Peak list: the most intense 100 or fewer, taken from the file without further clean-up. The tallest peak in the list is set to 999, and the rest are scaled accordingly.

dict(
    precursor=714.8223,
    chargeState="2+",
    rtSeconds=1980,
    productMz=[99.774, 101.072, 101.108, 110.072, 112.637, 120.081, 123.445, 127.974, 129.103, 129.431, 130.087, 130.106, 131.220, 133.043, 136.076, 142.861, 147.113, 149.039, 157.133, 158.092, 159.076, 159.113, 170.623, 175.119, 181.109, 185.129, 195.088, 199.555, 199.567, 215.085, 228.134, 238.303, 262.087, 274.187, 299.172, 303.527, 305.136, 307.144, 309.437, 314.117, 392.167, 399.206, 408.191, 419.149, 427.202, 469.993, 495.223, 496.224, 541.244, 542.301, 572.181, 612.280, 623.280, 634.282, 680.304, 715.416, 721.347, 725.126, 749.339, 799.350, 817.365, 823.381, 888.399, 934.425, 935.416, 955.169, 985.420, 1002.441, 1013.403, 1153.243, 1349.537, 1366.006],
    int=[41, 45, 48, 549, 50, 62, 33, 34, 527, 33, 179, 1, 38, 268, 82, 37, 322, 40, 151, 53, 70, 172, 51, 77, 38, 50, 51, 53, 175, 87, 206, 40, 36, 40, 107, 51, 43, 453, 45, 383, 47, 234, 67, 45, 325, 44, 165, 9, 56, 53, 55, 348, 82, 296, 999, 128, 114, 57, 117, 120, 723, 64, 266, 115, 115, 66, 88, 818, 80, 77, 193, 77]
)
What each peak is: [(680.304, "y6"), (1002.441, "y9"), (817.365, "y7"), (110.072, "immonium H"), (129.103, "y1-H2O"), (307.144, "y2"), (314.117, "b3"), (612.280, "b6"), (427.202, "b4"), (147.113, "y1"), (133.043, "immonium C(cam)"), (888.399, "y8"), (399.206, "a4"), (228.134, "int. IN"), (130.087, "y1-NH3"), (495.223, "y4"), (157.133, "int. AI-CO"), (799.350, "y7-H2O"), (749.339, "b7"), (934.425, "b9"), (721.347, "a7"), (299.172, "int. AIN"), (985.420, "y9-NH3"), (215.085, "a2"), (623.280, "y5"), (408.191, "y3"), (541.244, "b5"), (195.088, "int. HG"), (185.129, "int. AI"), (101.108, "immonium K"), (101.072, "immonium Q"), (262.087, "int. TC(cam)"), (496.224, "y4 isotope"), (130.106, "y1-H2O isotope")]
Matches:
1. C(pyrocam)VAINAHGQSTC(cam)K: 70%

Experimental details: Biological source: Schistosoma mansoni. Sample details: material: esophageal fragment; time: adult, 45 days after mouse infection. Protein cleavage by trypsin.